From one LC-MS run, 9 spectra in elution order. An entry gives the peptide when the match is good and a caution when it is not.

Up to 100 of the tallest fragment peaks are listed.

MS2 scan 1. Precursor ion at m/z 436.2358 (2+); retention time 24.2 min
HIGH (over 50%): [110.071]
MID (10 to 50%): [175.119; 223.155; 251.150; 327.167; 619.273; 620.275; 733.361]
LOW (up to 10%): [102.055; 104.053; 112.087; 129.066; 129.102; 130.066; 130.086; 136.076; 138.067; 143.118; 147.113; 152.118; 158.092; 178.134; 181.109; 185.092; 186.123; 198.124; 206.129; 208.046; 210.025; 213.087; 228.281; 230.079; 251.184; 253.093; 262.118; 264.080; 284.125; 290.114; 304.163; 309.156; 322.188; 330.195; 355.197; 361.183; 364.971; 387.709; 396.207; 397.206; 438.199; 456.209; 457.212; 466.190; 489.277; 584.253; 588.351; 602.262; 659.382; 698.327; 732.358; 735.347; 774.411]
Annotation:
175.119,y1 +R
304.163,y2 +E
361.183,y3 +G
489.277,y4 +K
588.351,y5 +V
659.382,y6 +A
330.195,y6 2+
774.411,y7 +D
387.709,y7 2+
213.087,b2 +PD
284.125,b3 +A
158.092,y1-NH3
185.092,a2
102.055,E immonium
112.087,R-NH3 immonium
First choice: PDAVKGER
Confidence: high, 90%
Share of listed intensity explained: 14% | Bonds covered: 7 of 7 | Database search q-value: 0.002 | Measured neutral mass: 870.457 Da | Specificity: one end was not made by the enzyme | Order not shown by the fragments: none

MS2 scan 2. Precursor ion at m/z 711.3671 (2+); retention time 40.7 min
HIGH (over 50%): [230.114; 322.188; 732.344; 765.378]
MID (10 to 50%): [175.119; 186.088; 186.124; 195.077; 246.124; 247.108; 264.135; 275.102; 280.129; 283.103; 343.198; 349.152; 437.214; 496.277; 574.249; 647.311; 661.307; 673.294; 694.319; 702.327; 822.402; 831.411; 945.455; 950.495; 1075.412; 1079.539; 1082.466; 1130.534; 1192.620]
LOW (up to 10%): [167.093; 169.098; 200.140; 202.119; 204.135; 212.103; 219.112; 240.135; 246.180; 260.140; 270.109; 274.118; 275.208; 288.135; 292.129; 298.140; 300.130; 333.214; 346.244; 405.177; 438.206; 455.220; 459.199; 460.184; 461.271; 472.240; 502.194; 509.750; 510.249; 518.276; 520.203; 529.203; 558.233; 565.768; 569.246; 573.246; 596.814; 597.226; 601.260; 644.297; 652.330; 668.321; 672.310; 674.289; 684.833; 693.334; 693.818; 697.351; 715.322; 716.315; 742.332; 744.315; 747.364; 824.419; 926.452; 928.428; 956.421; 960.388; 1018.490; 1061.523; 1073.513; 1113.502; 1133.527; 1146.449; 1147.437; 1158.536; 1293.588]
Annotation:
246.180,y2 +VK
333.214,y3 +S
496.277,y4 +Y
668.321,y6 +GD
765.378,y7 +P
950.495,y8 +K[Carbamidomethyl]
1079.539,y9 +E
1192.620,y10 +I
596.814,y10 2+
230.114,b2 +TQ
343.198,b3 +I
472.240,b4 +E
926.452,b8
747.364,y7-H2O
1061.523,y9-H2O
652.330,y11-NH3 2+
212.103,b2-H2O
1158.536,b10-H2O
202.119,a2
270.109,internal PGD
520.203,internal PGDYS
First choice: TQIEK[Carbamidomethyl]PGDYSVK
Confidence: moderate, 75%
Measured neutral mass: 1420.720 Da

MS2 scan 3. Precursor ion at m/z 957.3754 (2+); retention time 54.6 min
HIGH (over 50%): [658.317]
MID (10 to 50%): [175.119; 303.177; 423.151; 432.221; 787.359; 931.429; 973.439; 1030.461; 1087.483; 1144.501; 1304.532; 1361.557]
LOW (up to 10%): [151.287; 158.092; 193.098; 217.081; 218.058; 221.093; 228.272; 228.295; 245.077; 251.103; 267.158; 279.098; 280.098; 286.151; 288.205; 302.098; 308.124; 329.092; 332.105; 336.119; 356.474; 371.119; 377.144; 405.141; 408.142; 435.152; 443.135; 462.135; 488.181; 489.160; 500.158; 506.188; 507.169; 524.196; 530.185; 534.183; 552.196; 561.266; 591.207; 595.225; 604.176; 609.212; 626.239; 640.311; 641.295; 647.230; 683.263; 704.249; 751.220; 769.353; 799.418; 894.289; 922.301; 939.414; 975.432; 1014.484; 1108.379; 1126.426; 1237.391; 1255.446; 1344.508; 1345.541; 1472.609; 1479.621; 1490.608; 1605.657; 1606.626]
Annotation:
175.119,y1 +R
303.177,y2 +Q
432.221,y3 +E
561.266,y4 +E
658.317,y5 +P
787.359,y6 +E
973.439,y7 +W
1030.461,y8 +G
1087.483,y9 +G
1144.501,y10 +G
1304.532,y11 +C[Carbamidomethyl]
1361.557,y12 +G
1490.608,y13 +E
308.124,b3 +SGY
423.151,b4 +D
552.196,b5 +E
609.212,b6 +G
158.092,y1-NH3
286.151,y2-NH3
640.311,y5-H2O
641.295,y5-NH3
769.353,y6-H2O
405.141,b4-H2O
534.183,b5-H2O
591.207,b6-H2O
922.301,b10-H2O
1108.379,b11-H2O
524.196,a5
193.098,internal GY-CO
217.081,internal DE-CO
218.058,internal GC[Carbamidomethyl]
221.093,internal GY
245.077,internal DE
251.103,internal YD-CO
279.098,internal YD
302.098,internal DEG
332.105,internal GC[Carbamidomethyl]GG
336.119,internal GYD
408.142,internal YDE
First choice: SGYDEGC[Carbamidomethyl]GGGWEPEEQR at M+1
Confidence: very high, 99%
Share of listed intensity explained: 79% | Bonds covered: 14 of 16 | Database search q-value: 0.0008 | Measured neutral mass: 1912.736 Da (M+1 peak) | Order not shown by the fragments: S1-Y3

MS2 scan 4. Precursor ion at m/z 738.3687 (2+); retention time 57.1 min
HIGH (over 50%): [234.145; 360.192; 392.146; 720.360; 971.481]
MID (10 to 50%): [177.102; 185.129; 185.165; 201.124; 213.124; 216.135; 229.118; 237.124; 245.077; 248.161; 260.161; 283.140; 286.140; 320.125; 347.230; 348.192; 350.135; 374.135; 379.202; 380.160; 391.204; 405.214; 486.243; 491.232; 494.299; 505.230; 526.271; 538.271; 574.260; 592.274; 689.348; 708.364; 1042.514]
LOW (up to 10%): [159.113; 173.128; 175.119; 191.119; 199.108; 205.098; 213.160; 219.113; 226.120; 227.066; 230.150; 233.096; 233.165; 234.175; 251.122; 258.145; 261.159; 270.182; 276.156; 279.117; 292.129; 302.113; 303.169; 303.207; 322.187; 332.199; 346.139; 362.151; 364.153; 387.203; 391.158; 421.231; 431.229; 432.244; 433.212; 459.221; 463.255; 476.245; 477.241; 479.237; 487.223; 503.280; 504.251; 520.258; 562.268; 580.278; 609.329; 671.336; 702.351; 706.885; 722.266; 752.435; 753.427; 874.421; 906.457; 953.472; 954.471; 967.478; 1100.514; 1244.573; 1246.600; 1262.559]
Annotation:
234.145,y2 +SK
463.255,y5 +AGT
689.348,y7 +PE
874.421,y9 +GQ
971.481,y10 +P
486.243,y10 2+
1042.514,y11 +A
1246.600,y13 +GF
229.118,b2 +LD
286.140,b3 +G
433.212,b4 +F
504.251,b5 +A
216.135,y2-H2O
671.336,y7-H2O
953.472,y10-H2O
477.241,y10-H2O 2+
201.124,a2
258.145,a3
405.214,a4
226.120,internal APG
283.140,internal PGQ
320.125,internal DGF
954.471,y10-H2O isotope
First choice: LDGFAPGQPEAGTSK at M+1
Confidence: high, 90%
Share of listed intensity explained: 27% | Bonds covered: 8 of 14 | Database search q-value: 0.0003 | Measured neutral mass: 1474.723 Da (M+1 peak) | Order not shown by the fragments: L1-D2, G7-Q8, P9-E10, A11-T13, S14-K15

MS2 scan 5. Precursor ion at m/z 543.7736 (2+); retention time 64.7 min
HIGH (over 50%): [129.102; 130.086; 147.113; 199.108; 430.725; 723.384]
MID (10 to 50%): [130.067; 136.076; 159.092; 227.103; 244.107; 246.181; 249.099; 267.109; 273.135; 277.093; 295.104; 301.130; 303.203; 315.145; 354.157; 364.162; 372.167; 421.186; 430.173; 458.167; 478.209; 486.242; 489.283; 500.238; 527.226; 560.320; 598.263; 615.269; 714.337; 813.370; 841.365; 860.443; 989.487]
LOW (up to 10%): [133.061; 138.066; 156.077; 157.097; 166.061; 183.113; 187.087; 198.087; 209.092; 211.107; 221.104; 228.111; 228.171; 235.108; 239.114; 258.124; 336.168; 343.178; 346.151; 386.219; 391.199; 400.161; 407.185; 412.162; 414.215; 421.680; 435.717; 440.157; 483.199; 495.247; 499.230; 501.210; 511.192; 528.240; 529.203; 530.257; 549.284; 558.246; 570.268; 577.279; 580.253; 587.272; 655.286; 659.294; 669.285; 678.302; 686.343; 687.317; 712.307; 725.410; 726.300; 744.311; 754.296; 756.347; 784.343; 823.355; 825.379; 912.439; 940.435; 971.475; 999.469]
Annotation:
147.113,y1 +K
246.181,y2 +V
303.203,y3 +G
489.283,y4 +W
560.320,y5 +A
723.384,y6 +Y
860.443,y7 +H
430.725,y7 2+
989.487,y8 +E
495.247,y8 2+
227.103,b2 +PE
364.162,b3 +H
527.226,b4 +Y
598.263,b5 +A
784.343,b6 +W
841.365,b7 +G
421.186,b7 2+
940.435,b8 +V
129.102,y1-H2O
130.086,y1-NH3
228.171,y2-H2O
971.475,y8-H2O
486.242,y8-H2O 2+
209.092,b2-H2O
346.151,b3-H2O
580.253,b5-H2O
823.355,b7-H2O
199.108,a2
336.168,a3
499.230,a4
570.268,a5
756.347,a6
813.370,a7
912.439,a8
157.097,internal GV
235.108,internal YA
239.114,internal EH-CO
244.107,internal WG
249.099,internal EH-H2O
258.124,internal AW
267.109,internal EH
273.135,internal HY-CO
301.130,internal HY
315.145,internal AWG
343.178,internal WGV
372.167,internal HYA
412.162,internal EHY-H2O
414.215,internal AWGV
430.173,internal EHY
478.209,internal YAWG
501.210,internal EHYA
558.246,internal HYAW
136.076,Y immonium
159.092,W immonium
First choice: PEHYAWGVK
Confidence: very high, 99%
Share of listed intensity explained: 79% | Bonds covered: 8 of 8 | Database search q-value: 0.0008 | Measured neutral mass: 1085.533 Da | Specificity: one end was not made by the enzyme | Order not shown by the fragments: none

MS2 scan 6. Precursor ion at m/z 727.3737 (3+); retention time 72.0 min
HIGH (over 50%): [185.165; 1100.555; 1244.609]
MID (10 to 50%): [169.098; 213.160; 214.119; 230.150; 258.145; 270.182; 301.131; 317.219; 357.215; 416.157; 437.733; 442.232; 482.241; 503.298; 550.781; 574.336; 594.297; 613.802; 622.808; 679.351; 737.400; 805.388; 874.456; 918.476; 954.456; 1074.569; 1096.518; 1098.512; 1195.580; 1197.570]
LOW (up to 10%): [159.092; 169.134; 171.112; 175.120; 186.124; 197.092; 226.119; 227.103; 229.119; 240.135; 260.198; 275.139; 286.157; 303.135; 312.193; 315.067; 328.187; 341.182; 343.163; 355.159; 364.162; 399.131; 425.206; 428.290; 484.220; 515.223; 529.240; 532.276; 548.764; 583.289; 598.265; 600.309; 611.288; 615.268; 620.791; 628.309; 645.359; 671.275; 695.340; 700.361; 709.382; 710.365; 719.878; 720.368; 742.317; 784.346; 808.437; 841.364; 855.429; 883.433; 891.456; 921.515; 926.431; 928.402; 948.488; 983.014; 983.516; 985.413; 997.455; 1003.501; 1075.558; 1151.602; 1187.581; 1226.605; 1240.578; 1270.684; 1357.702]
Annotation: -
First choice: no peptide assigned
Measured neutral mass: 2179.099 Da

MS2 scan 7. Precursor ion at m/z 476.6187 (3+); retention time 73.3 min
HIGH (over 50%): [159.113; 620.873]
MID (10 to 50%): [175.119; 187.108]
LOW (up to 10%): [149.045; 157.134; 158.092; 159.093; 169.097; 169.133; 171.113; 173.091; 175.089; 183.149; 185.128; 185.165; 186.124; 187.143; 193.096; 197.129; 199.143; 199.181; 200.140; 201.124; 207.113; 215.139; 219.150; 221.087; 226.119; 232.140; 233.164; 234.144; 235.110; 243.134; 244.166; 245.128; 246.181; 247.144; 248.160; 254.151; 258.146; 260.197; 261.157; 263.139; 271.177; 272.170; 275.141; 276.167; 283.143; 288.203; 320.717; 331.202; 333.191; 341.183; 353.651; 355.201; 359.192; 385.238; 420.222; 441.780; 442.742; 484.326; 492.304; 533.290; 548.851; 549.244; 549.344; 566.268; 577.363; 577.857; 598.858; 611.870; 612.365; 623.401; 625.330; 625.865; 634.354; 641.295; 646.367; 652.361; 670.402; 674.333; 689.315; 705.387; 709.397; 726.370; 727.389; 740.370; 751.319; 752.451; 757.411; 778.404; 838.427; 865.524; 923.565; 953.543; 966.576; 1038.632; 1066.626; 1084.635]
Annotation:
175.119,y1 +R
288.203,y2 +L
484.326,y4 +PV
320.717,y5 2+ +R
385.238,y6 2+ +E
441.780,y7 2+ +L
492.304,y8 2+ +T
548.851,y9 2+ +I
577.363,y10 2+ +G
620.873,y11 2+ +S
670.402,y12 2+ +V
187.108,b2 +SV
158.092,y1-NH3
271.177,y2-NH3
623.401,y5-NH3
865.524,y7-NH3
966.576,y8-NH3
611.870,y11-H2O 2+
612.365,y11-NH3 2+
169.097,b2-H2O
159.113,a2
169.133,internal PV-CO
171.113,internal GI
187.143,internal IT-CO
197.129,internal PV
215.139,internal IT
243.134,internal LE
258.146,internal SGI
359.192,internal SGIT
First choice: SVSGITLERPVLR at M+1
Confidence: very high, 99%
Share of listed intensity explained: 68% | Bonds covered: 11 of 12 | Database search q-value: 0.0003 | Measured neutral mass: 1426.834 Da (M+1 peak) | Order not shown by the fragments: P10-V11

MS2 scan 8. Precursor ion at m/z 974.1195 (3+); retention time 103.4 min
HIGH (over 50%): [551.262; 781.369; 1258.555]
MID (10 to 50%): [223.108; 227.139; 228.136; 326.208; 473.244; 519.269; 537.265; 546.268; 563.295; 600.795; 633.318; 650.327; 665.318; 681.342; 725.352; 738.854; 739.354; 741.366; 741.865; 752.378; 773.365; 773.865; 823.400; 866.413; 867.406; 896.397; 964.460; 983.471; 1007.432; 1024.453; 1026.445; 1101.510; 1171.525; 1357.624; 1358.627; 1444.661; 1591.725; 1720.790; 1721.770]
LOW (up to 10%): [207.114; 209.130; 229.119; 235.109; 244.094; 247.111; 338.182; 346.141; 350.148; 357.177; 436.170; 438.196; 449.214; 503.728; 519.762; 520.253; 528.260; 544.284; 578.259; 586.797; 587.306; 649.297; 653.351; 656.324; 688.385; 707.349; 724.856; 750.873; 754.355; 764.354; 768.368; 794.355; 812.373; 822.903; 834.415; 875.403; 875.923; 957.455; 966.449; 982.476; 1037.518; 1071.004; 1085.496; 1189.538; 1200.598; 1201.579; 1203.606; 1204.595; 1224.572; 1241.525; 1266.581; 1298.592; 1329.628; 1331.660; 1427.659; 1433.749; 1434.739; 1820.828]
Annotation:
338.182,y2 +YR
563.295,y4 +PQ
650.327,y5 +S
781.369,y6 +M
896.397,y7 +D
1024.453,y8 +Q
1171.525,y9 +F
1258.555,y10 +S
1357.624,y11 +V
1444.661,y12 +S
1591.725,y13 +F
227.139,b2 +[Acetyl]-AI
326.208,b3 +V
473.244,b4 +M[Oxidation]
544.284,b5 +A
681.342,b6 +H
752.378,b7 +A
964.460,b9 +PD
1101.510,b10 +H
551.262,b10 2+
600.795,b11 2+ +V
1329.628,b12 +E
665.318,b12 2+
738.854,b13 2+ +F
449.214,y3-NH3
546.268,y4-NH3
1007.432,y8-NH3
503.728,y8-H2O 2+
1241.525,y10-NH3
209.130,b2-H2O
1037.518,b10-CH4SO
773.365,b14-H2O 2+
822.903,b15-H2O 2+
866.413,b16-H2O 2+
653.351,a6
207.114,internal FS-CO
229.119,internal VE
235.109,internal FS
244.094,internal QD
247.111,internal VM[Oxidation]
350.148,internal PDH
578.259,internal PDHVE
739.354,b13 2+ isotope
773.865,b14-H2O 2+ isotope
823.400,b15-H2O 2+ isotope
1358.627,y11 isotope
First choice: [Acetyl]-AIVM[Oxidation]AHAPDHVEFSVSFQDMSPQYR
Confidence: high, 90%
Share of listed intensity explained: 68% | Bonds covered: 20 of 24 | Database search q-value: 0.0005 | Measured neutral mass: 2919.337 Da | Order not shown by the fragments: A1-I2, P8-D9, P22-Q23, Y24-R25

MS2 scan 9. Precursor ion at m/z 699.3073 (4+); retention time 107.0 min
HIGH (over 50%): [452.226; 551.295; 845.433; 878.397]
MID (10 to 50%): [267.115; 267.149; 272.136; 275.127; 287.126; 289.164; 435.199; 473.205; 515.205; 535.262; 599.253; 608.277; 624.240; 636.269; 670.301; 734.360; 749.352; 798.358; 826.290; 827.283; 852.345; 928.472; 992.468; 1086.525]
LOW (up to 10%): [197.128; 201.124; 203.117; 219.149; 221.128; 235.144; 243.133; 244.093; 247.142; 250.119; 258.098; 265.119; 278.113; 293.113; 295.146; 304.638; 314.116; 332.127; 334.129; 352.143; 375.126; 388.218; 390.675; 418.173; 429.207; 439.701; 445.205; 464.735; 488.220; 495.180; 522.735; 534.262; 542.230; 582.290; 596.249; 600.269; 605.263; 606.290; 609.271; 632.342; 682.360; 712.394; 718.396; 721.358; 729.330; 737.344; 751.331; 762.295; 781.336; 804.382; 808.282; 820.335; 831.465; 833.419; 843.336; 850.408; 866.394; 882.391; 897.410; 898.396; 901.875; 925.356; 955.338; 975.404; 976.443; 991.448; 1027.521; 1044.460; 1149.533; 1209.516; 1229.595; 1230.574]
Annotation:
289.164,y2 +NR
452.226,y3 +Y
551.295,y4 +V
845.433,y6 +FF
992.468,y7 +M[Oxidation]
275.127,b2 +HH
866.394,b6
1209.516,b9 +PS[Formyl]M
605.263,b9 2+
852.345,b13 2+
901.875,b14 2+ +V
975.404,b15 2+ +M[Oxidation]
272.136,y2-NH3
435.199,y3-NH3
928.472,y7-CH4SO
488.220,y7-NH3 2+
1229.595,y10-CH4SO
843.336,b13-H2O 2+
First choice: HHWYLEPS[Formyl]MYESDVM[Oxidation]FFVYNR
Confidence: moderate, 80%
Measured neutral mass: 2793.200 Da

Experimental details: Taxon: Bombyx mori. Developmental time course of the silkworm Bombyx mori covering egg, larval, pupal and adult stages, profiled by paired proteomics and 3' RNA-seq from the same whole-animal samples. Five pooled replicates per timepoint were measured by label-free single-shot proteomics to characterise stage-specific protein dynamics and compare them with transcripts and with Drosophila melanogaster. Proteins were proteolysed with trypsin. Setup: Orbitrap Exploris 480, HCD.